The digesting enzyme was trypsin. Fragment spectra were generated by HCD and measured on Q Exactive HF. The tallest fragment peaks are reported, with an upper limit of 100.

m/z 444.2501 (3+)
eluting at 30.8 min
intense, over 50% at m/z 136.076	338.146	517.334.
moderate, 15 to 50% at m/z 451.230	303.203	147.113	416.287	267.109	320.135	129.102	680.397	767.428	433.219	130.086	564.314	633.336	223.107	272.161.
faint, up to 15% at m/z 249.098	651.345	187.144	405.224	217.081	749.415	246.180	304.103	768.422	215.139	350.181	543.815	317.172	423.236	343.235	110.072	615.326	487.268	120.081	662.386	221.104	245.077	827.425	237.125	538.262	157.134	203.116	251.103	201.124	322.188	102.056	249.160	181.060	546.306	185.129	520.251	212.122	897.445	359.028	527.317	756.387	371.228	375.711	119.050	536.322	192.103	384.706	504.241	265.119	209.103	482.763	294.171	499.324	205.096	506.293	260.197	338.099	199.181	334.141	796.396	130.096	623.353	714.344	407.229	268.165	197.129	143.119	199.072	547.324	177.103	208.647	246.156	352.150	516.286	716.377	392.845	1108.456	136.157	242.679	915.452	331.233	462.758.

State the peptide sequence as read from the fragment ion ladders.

The precursor at m/z 444.2501 with charge 3+ has a neutral mass of 1329.728 Da.

The y ions, taken from the C-terminus, build up from water plus a proton (19.018):
y1 147.113: +128.095 = K
y2 246.180: +99.067 = V
y3 303.203: +57.023 = G
y4 416.287: +113.084 = L/I
y5 517.334: +101.047 = T
y6 680.397: +163.063 = Y
y7 767.428: +87.031 = S
What is left from the last y ion to MH+: 563.31 = a gap of unknown composition

b-ion series, N-terminus onward, starting at 1.007 (a proton):
b2 267.109: +266.102 = a gap that could be E + H
b3 338.146: +71.037 = A
b4 451.230: +113.084 = L/I
b5 564.314: +113.084 = L/I
b6 651.345: +87.031 = S
b8 915.452: +264.107 = a gap that could be T + Y

That gives <gap 266.102>ALLSYTLGVK; these steps do not settle the rest. L = Leu or Ile.

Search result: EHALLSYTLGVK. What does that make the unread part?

266.102: EH, 266.102 by calculation
Total: 1329.729 Da calculated, 1329.728 Da from the precursor.

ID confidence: high
Peak assignments:
147.113  y1
246.180  y2
303.203  y3
416.287  y4
208.647  y4 2+
517.334  y5
680.397  y6
767.428  y7
267.109  b2
338.146  b3
451.230  b4
564.314  b5
651.345  b6
915.452  b8
129.102  y1-H2O
130.086  y1-NH3
499.324  y5-H2O
662.386  y6-H2O
749.415  y7-H2O
249.098  b2-H2O
320.135  b3-H2O
433.219  b4-H2O
546.306  b5-H2O
633.336  b6-H2O
317.172  b6-H2O 2+
796.396  b7-H2O
897.445  b8-H2O
102.056  a1
423.236  a4
536.322  a5
623.353  a6
157.134  internal AL-CO
185.129  internal AL
187.144  internal TL-CO
197.129  internal TL-H2O
201.124  internal LS
209.103  internal HA
215.139  internal TL
223.107  internal SY-CO
237.125  internal YT-CO
251.103  internal SY
265.119  internal YT
272.161  internal TLG
322.188  internal HAL
334.141  internal SYT-H2O
352.150  internal SYT
371.228  internal TLGV
110.072  immonium H
136.076  immonium Y